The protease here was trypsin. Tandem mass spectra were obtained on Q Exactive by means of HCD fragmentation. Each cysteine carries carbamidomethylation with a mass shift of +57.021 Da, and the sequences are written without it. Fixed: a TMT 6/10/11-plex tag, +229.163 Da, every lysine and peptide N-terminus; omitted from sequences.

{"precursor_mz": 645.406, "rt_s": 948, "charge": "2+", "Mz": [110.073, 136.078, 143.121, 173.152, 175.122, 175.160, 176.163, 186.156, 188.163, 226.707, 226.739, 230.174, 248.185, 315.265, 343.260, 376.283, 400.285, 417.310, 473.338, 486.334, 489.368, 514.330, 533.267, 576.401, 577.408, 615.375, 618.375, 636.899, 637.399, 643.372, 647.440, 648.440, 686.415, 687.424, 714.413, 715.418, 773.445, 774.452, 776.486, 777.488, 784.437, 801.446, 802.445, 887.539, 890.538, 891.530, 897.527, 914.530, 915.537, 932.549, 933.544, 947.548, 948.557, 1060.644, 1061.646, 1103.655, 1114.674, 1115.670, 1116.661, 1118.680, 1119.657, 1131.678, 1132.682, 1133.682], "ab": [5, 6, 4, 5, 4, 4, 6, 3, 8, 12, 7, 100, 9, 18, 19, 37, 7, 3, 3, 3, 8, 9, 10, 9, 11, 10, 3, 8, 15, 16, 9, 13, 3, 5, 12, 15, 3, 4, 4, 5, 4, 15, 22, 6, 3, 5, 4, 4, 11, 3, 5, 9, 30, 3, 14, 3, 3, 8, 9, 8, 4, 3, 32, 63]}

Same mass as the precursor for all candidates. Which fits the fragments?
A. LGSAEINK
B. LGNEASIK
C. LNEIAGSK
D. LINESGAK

The answer is B. In terms of matched b and y ions, the counts are 6 for A, 14 for B, 4 for C and 4 for D.

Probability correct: 99%
Matched peaks: 230.174 -> intact tag; 376.283 -> y1; 343.260 -> b1; 315.265 -> a1; 643.372 -> b4; 801.446 -> b6; 714.413 -> b5; 615.375 -> a4; 576.401 -> y3; 647.440 -> y4; 514.330 -> b3; 947.548 -> y7; 489.368 -> y2; 636.899 -> precursor-NH3 2+; 400.285 -> b2; 776.486 -> y5; 914.530 -> b7; 773.445 -> a6; 686.415 -> a5; 486.334 -> a3; 890.538 -> y6